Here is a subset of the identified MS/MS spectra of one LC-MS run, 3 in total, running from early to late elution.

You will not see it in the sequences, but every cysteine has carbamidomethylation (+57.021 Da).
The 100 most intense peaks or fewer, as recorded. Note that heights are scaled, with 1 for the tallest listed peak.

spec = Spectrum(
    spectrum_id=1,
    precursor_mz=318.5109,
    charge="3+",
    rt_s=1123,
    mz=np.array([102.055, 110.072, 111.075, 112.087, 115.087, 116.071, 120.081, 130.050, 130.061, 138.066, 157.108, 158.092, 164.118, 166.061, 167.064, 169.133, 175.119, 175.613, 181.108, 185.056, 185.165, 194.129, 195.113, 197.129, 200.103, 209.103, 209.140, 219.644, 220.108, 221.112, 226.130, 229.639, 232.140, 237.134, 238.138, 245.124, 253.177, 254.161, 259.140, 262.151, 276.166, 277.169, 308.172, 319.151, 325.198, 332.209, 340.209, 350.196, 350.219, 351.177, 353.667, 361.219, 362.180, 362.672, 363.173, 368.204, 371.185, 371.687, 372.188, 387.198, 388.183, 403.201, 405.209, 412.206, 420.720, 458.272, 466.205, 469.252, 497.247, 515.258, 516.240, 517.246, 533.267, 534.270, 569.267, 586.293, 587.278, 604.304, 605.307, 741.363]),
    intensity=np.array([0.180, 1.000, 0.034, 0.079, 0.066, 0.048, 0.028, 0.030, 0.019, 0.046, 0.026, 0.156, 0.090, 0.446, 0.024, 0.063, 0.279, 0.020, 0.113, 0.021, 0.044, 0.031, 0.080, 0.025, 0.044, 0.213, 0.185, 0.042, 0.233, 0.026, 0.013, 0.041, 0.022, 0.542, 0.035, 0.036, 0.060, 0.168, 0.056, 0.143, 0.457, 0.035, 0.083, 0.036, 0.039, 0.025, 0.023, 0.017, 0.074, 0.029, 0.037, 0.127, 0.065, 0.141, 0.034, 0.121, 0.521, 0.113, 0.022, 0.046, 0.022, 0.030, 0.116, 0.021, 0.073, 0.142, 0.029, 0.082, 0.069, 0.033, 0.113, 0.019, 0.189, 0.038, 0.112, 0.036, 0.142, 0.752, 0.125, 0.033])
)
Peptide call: LVHAQETR 0.99
Modified residues: none
Molecular formula: C40H68N14O13
Error: +1.9 ppm
Intensity explained: 70%
Bonds covered: 7 of 7
Neutral mass: 952.511 Da
Residues the ladder does not order: none
Explained peaks:
  102.055 immonium E
  110.072 immonium H
  111.075 immonium H isotope
  112.087 immonium R-NH3
  157.108 y1-H2O
  158.092 y1-NH3
  175.119 y1
  175.613 b3^2+
  181.108 HA-CO internal
  185.165 a2
  200.103 AQ internal
  209.103 HA internal
  209.140 VH-CO internal
  237.134 VH internal
  238.138 VH internal isotope
  259.140 y2-NH3
  276.166 y2
  277.169 y2 isotope
  308.172 VHA internal
  332.209 b3-H2O
  350.219 b3
  362.180 y6-H2O^2+
  362.672 y6-NH3^2+
  363.173 y6-NH3^2+ isotope
  371.185 y6^2+
  371.687 y6^2+ isotope
  372.188 y6^2+ 2nd isotope
  387.198 y3-H2O
  388.183 y3-NH3
  405.209 y3
  412.206 y7-NH3^2+
  420.720 y7^2+
  466.205 HAQE internal
  515.258 y4-H2O
  516.240 y4-NH3
  517.246 y4-NH3 isotope
  533.267 y4
  534.270 y4 isotope
  586.293 y5-H2O
  587.278 y5-NH3
  604.304 y5
  605.307 y5 isotope
  741.363 y6

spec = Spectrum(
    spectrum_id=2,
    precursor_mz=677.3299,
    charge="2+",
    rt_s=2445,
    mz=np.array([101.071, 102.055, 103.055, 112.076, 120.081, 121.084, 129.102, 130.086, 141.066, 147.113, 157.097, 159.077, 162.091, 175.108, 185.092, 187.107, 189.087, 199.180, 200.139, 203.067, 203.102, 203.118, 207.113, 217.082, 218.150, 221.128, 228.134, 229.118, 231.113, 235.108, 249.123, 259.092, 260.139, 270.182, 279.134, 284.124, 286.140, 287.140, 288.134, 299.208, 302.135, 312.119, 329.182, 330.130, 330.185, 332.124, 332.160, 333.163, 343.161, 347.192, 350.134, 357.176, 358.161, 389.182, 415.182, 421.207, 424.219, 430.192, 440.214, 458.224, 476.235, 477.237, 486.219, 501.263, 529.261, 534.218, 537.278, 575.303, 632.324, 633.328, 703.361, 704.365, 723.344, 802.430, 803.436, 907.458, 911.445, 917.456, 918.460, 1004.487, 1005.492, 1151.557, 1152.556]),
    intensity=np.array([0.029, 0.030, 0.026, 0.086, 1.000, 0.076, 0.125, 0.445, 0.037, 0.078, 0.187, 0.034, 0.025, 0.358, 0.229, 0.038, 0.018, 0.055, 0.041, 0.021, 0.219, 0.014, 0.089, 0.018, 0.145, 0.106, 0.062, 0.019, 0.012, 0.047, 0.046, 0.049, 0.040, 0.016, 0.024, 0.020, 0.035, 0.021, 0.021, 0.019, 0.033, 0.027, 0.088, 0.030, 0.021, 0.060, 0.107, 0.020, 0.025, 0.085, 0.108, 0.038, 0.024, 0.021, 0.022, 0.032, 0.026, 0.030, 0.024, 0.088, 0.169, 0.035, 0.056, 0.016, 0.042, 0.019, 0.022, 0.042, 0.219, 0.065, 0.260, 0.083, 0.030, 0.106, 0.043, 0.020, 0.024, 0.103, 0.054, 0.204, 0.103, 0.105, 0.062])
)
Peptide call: TTFSDVAGVEEAK 0.99
Modified residues: none
Molecular formula: C58H92N14O23
Error: -0.5 ppm
Intensity explained: 87%
Bonds covered: 11 of 12
Neutral mass: 1352.645 Da
Residues the ladder does not order: none
Explained peaks:
  102.055 immonium E
  120.081 immonium F
  121.084 immonium F isotope
  129.102 y1-H2O
  130.086 y1-NH3
  147.113 y1
  157.097 GV internal
  175.108 a2
  185.092 b2-H2O
  200.139 y2-H2O
  203.067 SD internal
  203.102 b2
  207.113 FS-CO internal
  218.150 y2
  221.128 TF-CO internal
  228.134 VAG internal
  229.118 VE internal
  231.113 TF-H2O internal
  235.108 FS internal
  249.123 TF internal
  259.092 EE internal
  284.124 SDV-H2O internal
  286.140 DVA internal
  302.135 SDV internal
  312.119 EEA-H2O internal
  329.182 y3-H2O
  330.130 EEA internal
  330.185 y3-H2O isotope
  332.124 FSD-H2O internal
  332.160 b3-H2O
  333.163 b3-H2O isotope
  343.161 DVAG internal
  347.192 y3
  350.134 FSD internal
  357.176 AGVE internal
  358.161 VEE internal
  415.182 GVEE internal
  458.224 y4-H2O
  476.235 y4
  477.237 y4 isotope
  534.218 b5-H2O
  575.303 y5
  632.324 y6
  633.328 y6 isotope
  703.361 y7
  704.365 y7 isotope
  802.430 y8
  803.436 y8 isotope
  917.456 y9
  918.460 y9 isotope
  1004.487 y10
  1005.492 y10 isotope
  1151.557 y11
  1152.556 y11 isotope

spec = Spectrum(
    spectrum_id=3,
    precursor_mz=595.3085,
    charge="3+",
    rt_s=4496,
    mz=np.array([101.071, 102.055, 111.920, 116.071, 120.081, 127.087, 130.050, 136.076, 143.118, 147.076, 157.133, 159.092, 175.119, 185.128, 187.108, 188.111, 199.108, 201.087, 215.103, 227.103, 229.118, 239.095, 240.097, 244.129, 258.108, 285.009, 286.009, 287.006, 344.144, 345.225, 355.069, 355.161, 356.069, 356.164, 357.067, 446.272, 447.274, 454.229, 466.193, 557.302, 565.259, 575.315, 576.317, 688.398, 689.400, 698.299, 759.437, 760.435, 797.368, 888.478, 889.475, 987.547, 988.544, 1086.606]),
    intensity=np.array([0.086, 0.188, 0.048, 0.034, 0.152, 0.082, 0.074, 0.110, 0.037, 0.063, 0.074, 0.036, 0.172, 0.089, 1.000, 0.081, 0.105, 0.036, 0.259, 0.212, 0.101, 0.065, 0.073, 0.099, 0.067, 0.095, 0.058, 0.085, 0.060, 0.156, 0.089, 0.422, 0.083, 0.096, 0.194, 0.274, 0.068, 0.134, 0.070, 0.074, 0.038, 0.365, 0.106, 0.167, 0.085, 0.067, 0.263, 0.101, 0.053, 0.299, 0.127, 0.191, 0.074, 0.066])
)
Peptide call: DVEPEQVVEAIETGIR 0.99
Modified residues: none
Molecular formula: C76H126N20O29
Error: +2.1 ppm
Intensity explained: 79%
Bonds covered: 11 of 15
Neutral mass: 1782.904 Da
Residues the ladder does not order: D1-V2, P4-Q6, G14-I15
Explained peaks:
  101.071 immonium Q
  102.055 immonium E
  157.133 AI-CO internal
  175.119 y1
  185.128 AI internal
  187.108 a2
  188.111 a2 isotope
  199.108 EP-CO internal
  201.087 EA internal
  215.103 b2
  227.103 EP internal
  229.118 VE internal
  240.097 EQ-H2O internal
  258.108 EQ internal
  344.144 b3
  345.225 y3
  355.161 PEQ internal
  356.164 PEQ internal isotope
  446.272 y4
  447.274 y4 isotope
  454.229 PEQV internal
  557.302 y5-H2O
  575.315 y5
  576.317 y5 isotope
  688.398 y6
  689.400 y6 isotope
  698.299 b6
  759.437 y7
  760.435 y7 isotope
  797.368 b7
  888.478 y8
  889.475 y8 isotope
  987.547 y9
  988.544 y9 isotope
  1086.606 y10

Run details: Taxon: Synechococcus elongatus PCC 7942 = FACHB-805. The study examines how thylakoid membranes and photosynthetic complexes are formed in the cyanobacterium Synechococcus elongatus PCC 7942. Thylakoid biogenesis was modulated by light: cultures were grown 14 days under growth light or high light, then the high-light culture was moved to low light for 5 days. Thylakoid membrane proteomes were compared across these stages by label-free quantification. Sample details: strain: PCC 7942; material: isolated thylakoid membranes; genotype: wild type; medium: BG11; treatment: growth light (40 µmol photons m-2 s-1); time: 14 days. The digest was prepared with trypsin. What were the spectra measured on? Q Exactive.